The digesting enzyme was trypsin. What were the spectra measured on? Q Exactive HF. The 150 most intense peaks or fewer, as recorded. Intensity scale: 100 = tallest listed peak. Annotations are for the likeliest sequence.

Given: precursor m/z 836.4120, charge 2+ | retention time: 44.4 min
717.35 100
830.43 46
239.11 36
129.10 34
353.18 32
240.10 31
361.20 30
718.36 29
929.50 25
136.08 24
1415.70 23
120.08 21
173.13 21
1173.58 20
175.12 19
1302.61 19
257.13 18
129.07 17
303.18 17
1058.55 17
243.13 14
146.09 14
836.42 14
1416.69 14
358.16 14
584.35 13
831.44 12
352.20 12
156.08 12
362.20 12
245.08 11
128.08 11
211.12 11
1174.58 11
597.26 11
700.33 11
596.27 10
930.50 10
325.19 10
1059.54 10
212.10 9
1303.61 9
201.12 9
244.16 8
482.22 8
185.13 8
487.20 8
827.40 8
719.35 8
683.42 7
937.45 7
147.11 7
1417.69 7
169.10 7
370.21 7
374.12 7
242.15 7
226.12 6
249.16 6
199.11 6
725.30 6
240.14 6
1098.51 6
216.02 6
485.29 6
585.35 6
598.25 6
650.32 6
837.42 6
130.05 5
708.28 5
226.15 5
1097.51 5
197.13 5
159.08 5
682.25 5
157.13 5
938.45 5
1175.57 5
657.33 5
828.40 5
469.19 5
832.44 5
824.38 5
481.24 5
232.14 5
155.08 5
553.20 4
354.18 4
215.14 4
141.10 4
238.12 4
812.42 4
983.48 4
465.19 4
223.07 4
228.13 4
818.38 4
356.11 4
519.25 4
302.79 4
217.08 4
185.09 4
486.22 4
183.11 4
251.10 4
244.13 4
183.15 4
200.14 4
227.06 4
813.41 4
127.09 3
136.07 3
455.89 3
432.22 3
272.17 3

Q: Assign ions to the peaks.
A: int. AG 129.07; y_1 175.12; int. PT 199.11; int. LE-CO 215.14; int. SE 217.08; int. ED-H2O 227.06; y_2 232.14; b_2-H2O 239.11; b_2-NH3 240.10; int. QL 242.15; int. LE 243.13; int. ED 245.08; b_2 257.13; y_3 303.18; b_3-H2O 352.20; b_3-NH3 353.18; b_3-NH3 iso1 354.18; int. EDE-H2O 356.11; int. LED 358.16; b_3 370.21; int. EDE 374.12; y_4 432.22; b_4-H2O 481.24; b_4-NH3 482.22; int. QLED 486.22; int. LEDE 487.20; y_5 519.25; b_5-H2O 596.27; b_5-NH3 597.26; y_7-NH3 700.33; y_7 717.35; y_7 iso1 718.36; b_6-H2O 725.30; y_8-H2O 812.42; y_8-NH3 813.41; b_7-H2O 824.38; p-H2O^2+ 827.40; y_8 830.43; y_8 iso1 831.44; y_8 iso2 832.44; y_9 929.50; y_9 iso1 930.50; b_8-H2O 937.45; y_10 1058.55; y_11 1173.58; y_11 iso1 1174.58; y_11 iso2 1175.57; y_12 1302.61; y_12 iso1 1303.61; y_13 1415.70

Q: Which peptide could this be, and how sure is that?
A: QQLEDEVLPTSEAGR
Match probability: 99%

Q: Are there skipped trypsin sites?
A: Missed cleavages: none.